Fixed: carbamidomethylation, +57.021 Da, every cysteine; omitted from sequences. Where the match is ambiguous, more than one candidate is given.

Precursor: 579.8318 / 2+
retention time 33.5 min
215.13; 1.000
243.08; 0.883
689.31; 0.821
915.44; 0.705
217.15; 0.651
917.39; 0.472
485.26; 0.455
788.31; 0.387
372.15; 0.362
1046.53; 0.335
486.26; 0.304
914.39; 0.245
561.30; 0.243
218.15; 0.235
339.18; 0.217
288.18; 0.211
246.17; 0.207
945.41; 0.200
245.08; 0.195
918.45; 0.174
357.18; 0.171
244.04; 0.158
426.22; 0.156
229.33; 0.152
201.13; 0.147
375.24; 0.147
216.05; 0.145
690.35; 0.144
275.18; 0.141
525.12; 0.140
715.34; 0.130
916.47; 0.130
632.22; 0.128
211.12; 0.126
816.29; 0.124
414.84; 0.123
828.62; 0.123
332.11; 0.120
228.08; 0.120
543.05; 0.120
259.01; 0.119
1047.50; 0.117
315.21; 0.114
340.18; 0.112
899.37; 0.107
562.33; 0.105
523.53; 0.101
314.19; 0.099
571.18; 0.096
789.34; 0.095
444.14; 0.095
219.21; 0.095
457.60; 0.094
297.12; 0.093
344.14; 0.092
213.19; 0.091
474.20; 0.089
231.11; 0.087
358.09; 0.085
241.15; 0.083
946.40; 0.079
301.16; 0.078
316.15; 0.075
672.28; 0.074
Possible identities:
1. IMSLNDPLKK	0.90
PTMs: none | Molecular formula: C51H91N13O15S | Calculated monoisotopic mass: 1157.6478 Da | Precursor error: +1.0 ppm | Intensity explained: 15% | Bond coverage: 5 of 9 | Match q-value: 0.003 | Measured neutral mass: 1157.649 Da | Order taken from the database: I1-M2, L4-N5, P7-L8
Peak labels:
y2+	275.18
y4+	485.26
y5++	301.16
y8+	914.39
b2+	245.08
b3+	332.11
b3-H2O+	314.19
a2+	217.15

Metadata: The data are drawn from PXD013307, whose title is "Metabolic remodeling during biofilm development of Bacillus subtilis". In terms of species, the sample is from Bacillus subtilis subsp. subtilis NCIB 3610 = ATCC 6051 = DSM 10. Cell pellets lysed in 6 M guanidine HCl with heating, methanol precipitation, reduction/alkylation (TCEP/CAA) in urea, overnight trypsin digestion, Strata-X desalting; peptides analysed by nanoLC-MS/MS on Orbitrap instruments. Proteins were subjected to digestion with trypsin. Fragmentation mode: HCD. Expect fragment mass errors of up to 0.5 m/z.